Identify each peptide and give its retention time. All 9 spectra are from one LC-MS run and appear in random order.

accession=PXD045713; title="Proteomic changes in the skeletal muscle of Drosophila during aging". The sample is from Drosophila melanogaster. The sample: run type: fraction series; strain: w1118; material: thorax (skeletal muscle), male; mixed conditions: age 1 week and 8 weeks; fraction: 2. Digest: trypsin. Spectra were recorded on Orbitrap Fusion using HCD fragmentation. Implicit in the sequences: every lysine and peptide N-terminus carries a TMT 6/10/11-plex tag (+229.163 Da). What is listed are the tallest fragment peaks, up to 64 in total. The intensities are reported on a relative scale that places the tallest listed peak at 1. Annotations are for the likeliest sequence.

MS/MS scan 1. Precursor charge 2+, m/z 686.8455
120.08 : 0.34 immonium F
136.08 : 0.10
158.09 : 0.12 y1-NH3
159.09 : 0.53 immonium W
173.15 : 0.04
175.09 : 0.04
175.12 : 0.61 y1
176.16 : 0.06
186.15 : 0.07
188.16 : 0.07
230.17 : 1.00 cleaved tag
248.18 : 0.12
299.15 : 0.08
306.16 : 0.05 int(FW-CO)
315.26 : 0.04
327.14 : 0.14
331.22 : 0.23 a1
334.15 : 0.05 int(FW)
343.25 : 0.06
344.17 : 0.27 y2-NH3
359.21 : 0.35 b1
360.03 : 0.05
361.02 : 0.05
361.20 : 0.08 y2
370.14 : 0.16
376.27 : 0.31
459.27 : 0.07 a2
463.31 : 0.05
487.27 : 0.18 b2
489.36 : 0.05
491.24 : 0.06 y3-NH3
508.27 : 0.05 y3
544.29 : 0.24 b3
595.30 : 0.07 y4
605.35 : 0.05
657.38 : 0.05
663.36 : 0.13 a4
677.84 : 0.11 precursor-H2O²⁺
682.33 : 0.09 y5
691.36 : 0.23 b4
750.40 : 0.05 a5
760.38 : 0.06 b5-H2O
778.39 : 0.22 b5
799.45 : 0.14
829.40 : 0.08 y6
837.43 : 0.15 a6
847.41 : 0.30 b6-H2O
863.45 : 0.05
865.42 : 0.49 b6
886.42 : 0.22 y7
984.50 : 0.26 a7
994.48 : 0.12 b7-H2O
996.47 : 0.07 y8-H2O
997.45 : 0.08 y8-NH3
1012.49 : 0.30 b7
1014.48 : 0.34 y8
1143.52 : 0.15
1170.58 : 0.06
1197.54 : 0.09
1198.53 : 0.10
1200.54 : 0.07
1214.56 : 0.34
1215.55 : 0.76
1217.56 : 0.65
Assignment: EQGFSSFWR
Estimated confidence: almost certain
Competing matches: none close
Elution time: 73.7 minutes

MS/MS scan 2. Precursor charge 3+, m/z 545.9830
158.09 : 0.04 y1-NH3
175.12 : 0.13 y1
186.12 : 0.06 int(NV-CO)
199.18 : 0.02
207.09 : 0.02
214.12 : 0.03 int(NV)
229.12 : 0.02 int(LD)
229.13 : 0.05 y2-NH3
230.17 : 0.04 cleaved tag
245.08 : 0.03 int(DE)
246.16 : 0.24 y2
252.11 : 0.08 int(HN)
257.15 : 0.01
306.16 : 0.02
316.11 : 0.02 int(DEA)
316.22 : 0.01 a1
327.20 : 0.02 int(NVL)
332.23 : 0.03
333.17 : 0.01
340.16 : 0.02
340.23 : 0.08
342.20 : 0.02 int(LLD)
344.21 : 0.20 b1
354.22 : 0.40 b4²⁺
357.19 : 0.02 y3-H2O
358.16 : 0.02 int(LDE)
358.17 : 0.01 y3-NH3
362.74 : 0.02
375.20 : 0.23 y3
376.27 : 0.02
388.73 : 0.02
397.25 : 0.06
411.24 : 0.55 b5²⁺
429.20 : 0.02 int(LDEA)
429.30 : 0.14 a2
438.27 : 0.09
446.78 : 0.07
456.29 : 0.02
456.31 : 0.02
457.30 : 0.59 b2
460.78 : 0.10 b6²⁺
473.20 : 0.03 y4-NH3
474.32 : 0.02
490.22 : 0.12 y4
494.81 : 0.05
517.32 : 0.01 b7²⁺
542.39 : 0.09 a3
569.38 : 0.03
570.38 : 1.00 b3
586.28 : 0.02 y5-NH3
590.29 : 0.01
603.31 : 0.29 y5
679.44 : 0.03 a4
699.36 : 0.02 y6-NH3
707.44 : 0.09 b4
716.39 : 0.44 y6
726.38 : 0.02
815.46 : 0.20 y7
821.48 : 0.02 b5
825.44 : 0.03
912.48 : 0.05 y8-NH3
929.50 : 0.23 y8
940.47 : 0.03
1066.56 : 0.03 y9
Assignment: NLLHNVLLDEAR
Estimated confidence: almost certain
Competing matches: none close
Elution time: 75.2 minutes

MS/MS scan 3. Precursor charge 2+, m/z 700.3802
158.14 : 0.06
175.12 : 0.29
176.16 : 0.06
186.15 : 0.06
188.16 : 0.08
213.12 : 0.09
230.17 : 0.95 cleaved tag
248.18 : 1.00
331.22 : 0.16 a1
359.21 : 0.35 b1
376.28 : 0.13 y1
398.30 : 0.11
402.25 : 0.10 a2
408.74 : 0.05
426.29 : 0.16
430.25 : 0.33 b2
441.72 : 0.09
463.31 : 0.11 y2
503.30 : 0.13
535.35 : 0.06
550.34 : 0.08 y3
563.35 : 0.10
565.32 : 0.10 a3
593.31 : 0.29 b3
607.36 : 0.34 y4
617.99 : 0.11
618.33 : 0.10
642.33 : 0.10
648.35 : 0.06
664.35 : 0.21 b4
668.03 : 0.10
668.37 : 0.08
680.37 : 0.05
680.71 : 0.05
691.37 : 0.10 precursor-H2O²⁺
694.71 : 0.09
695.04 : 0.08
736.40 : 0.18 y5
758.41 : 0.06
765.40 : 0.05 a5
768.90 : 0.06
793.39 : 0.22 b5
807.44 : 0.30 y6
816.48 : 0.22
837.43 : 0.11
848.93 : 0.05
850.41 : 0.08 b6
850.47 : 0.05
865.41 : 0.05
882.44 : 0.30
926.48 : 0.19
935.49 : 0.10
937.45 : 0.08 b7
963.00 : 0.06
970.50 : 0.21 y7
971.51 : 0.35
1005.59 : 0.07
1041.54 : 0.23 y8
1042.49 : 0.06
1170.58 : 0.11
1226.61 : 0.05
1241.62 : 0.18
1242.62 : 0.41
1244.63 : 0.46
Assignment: EAYAEGSSK
Estimated confidence: highly likely
Competing matches: none close
Elution time: 29.9 minutes

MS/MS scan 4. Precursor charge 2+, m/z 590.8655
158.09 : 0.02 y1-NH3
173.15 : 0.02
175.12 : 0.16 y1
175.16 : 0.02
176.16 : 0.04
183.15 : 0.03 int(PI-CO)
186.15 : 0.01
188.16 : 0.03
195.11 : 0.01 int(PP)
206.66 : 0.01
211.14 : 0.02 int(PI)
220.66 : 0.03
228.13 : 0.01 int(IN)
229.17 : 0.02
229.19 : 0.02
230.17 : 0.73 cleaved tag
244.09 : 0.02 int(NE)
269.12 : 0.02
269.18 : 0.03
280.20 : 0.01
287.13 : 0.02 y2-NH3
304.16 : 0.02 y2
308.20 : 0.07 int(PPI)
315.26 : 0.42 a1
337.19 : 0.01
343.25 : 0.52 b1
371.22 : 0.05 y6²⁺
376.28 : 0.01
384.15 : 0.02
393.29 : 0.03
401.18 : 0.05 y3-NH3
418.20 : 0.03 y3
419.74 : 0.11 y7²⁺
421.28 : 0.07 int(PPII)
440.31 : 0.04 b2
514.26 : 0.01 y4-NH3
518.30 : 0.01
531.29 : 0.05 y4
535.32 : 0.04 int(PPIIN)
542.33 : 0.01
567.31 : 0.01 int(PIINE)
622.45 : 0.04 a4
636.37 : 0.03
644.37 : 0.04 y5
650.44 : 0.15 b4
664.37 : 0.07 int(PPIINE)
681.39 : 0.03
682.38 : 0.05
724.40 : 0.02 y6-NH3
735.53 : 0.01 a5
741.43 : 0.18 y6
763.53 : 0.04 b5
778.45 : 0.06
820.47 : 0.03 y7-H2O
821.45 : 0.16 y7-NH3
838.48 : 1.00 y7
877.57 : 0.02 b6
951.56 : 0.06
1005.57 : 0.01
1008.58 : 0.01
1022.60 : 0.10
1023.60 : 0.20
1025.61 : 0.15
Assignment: LPPIINER
Estimated confidence: almost certain
Competing matches: none close
Elution time: 73.0 minutes

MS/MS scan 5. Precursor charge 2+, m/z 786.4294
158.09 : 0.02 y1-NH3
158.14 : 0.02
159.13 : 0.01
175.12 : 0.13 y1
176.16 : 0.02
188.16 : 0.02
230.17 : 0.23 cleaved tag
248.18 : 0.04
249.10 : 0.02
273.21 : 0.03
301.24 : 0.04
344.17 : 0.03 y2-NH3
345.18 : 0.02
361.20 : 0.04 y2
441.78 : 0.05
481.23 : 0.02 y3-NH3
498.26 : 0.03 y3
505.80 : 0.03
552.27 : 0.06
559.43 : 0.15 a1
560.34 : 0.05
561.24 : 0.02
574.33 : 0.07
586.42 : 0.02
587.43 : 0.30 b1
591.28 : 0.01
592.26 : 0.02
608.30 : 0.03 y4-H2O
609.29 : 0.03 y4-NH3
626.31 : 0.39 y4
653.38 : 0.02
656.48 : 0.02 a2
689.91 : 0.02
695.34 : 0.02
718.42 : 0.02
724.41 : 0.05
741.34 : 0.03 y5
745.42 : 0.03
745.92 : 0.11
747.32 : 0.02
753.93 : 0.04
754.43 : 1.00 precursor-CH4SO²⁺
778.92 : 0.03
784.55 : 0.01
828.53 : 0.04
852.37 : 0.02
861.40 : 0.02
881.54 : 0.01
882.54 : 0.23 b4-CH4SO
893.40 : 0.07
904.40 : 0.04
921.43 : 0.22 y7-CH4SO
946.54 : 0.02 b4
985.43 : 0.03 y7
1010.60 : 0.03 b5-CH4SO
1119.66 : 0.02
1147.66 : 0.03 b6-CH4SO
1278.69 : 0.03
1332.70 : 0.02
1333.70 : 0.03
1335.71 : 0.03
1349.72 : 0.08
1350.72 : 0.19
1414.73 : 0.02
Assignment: KPM[Oxidation]DQHWR
Estimated confidence: almost certain
Competing matches: none close
Elution time: 28.1 minutes

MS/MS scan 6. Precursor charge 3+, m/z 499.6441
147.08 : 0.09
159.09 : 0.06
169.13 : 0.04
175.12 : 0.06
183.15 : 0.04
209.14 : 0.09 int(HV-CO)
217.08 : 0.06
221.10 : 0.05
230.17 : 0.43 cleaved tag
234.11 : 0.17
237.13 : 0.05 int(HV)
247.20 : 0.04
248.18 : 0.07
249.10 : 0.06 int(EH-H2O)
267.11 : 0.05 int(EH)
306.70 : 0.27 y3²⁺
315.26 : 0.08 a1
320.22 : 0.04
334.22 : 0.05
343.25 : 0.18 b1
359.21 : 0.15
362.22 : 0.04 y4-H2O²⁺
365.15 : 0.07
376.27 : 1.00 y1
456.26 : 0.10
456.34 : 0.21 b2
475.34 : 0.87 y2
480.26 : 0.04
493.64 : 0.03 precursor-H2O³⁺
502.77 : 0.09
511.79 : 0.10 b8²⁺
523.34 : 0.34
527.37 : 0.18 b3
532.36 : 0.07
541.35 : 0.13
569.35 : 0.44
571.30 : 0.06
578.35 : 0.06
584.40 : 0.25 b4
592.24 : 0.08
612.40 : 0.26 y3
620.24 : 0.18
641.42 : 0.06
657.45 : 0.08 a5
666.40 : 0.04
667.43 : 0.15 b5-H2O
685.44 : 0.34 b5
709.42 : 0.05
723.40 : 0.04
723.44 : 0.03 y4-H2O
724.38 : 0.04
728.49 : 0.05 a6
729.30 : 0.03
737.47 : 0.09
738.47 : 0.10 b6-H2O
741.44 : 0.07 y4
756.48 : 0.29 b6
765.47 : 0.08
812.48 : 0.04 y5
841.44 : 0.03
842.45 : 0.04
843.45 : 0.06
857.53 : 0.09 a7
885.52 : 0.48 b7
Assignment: ILAGTAEHVK
Estimated confidence: almost certain
Competing matches: none close
Elution time: 47.3 minutes

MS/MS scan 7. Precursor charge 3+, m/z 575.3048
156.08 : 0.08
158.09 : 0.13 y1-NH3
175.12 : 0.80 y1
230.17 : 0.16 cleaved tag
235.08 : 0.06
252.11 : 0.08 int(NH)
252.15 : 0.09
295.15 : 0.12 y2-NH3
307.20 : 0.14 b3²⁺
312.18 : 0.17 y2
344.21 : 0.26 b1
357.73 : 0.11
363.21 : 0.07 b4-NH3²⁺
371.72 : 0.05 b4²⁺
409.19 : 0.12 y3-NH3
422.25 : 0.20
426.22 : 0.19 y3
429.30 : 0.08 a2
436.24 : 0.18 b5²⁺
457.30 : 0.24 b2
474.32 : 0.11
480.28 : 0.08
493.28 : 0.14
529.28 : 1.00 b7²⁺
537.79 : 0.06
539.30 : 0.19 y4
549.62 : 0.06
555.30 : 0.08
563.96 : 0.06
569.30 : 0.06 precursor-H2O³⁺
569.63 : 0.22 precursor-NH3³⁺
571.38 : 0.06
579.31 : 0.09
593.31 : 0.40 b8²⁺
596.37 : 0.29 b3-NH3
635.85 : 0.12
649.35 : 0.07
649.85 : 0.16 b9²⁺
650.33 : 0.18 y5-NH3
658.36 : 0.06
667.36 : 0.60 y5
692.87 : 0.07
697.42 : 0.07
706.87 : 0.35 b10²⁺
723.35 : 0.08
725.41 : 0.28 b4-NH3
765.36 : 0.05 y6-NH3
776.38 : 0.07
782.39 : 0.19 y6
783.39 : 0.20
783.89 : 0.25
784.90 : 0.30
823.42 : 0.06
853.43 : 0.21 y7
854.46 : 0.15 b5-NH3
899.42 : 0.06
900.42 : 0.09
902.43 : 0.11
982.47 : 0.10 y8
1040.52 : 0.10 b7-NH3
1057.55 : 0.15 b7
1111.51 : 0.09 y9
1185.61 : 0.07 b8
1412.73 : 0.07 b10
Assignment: NLREEADQLNHR
Estimated confidence: almost certain
Competing matches: none close
Elution time: 29.4 minutes

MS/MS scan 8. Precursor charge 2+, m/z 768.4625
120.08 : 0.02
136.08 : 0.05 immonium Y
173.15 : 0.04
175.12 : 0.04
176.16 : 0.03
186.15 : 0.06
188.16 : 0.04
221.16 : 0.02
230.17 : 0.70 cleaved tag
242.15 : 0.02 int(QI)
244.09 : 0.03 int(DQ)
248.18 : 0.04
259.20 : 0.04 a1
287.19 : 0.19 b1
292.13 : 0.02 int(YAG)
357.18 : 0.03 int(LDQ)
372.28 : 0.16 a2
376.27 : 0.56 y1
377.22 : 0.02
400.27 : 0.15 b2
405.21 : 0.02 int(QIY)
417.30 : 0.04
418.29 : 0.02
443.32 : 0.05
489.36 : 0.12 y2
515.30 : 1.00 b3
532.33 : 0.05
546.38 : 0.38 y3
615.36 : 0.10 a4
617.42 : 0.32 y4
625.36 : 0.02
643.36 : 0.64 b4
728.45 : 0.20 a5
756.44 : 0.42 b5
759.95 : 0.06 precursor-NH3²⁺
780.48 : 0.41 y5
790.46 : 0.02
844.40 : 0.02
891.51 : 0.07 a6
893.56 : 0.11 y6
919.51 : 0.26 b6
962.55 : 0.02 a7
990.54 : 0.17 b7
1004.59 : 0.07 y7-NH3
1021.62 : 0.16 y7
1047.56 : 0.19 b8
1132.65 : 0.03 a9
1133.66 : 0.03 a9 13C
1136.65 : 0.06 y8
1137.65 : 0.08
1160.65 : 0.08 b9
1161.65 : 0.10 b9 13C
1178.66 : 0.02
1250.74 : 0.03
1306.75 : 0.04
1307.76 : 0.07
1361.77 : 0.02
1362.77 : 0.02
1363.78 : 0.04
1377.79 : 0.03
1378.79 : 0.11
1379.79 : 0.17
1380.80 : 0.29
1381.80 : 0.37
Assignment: GLDQIYAGIK
Estimated confidence: almost certain
Competing matches: none close
Elution time: 83.3 minutes

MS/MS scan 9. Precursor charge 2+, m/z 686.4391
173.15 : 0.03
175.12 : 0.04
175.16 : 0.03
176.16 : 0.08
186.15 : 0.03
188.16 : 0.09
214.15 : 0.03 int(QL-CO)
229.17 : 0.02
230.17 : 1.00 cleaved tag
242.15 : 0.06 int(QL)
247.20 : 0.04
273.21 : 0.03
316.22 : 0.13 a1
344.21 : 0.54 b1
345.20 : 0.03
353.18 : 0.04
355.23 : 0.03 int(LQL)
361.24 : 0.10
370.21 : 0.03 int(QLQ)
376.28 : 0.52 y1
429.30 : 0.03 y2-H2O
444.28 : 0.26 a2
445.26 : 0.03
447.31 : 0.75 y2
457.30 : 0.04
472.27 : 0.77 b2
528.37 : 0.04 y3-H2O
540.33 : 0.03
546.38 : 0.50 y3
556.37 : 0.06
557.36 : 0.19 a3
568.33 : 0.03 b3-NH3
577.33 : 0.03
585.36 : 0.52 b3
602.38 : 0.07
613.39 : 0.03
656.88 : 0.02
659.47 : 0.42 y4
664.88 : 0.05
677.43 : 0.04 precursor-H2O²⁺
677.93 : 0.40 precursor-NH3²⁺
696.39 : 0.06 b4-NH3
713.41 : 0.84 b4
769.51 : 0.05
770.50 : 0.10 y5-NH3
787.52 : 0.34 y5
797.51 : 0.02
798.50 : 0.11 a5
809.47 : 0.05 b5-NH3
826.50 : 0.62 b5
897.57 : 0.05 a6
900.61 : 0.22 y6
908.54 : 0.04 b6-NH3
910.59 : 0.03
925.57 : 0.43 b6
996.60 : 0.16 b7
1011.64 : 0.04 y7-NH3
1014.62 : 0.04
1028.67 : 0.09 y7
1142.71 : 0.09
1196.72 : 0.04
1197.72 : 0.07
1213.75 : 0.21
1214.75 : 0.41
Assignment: NQLQLVAK
Estimated confidence: almost certain
Competing matches: none close
Elution time: 61.1 minutes